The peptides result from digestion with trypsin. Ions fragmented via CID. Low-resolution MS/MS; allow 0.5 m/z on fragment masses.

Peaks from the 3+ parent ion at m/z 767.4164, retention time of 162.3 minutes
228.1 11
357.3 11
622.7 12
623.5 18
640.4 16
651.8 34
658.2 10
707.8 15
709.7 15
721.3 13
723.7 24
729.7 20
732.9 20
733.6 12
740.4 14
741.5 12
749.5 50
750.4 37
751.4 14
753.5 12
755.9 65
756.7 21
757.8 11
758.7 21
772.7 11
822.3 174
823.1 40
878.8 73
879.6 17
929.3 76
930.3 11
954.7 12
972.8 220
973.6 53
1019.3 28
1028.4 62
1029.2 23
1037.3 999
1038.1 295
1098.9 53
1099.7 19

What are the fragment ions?
651.8: y12++; 822.3: y15++; 878.8: y16++; 929.3: y17++; 972.8: y18++; 1037.3: y19++; 1019.3: b19-H2O++

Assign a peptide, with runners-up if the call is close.
NIESTIVELGGIFTQLAHMVK - very strong

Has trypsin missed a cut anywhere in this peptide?
The peptide contains none.